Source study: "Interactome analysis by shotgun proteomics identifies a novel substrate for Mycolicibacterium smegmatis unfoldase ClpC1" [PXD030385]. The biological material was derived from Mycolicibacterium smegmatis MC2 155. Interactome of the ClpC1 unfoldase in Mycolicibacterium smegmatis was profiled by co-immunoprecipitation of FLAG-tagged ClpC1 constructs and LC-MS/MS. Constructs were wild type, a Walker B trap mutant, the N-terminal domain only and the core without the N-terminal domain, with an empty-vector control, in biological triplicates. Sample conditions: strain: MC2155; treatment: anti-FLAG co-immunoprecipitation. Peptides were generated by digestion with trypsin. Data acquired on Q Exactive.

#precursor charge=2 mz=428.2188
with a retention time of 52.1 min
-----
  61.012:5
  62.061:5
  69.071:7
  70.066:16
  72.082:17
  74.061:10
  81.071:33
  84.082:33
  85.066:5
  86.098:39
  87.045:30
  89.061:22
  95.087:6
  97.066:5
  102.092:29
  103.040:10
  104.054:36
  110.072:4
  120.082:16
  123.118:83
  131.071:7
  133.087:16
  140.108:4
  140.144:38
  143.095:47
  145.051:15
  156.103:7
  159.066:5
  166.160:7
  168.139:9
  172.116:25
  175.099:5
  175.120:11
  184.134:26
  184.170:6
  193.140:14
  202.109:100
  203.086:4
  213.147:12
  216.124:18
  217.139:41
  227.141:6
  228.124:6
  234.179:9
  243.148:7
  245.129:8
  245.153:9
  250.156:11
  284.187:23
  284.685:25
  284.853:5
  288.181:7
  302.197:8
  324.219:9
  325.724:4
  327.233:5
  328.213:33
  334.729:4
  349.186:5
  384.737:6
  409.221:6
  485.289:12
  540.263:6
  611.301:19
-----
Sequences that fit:
* MLAMFSR	98%
Calculated mass: 854.4143 Da; Intensity explained: 16%; Cleavages seen: 4 of 6; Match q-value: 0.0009; Residues whose order the peaks leave open: M1-L2, F5-S6
Ion assignments: y1 +R = 175.120; y3 +FS = 409.221; y4 +M = 540.263; y5 +A = 611.301; a2 = 217.139; imm. L/I = 86.098; imm. M = 104.054; imm. F = 120.082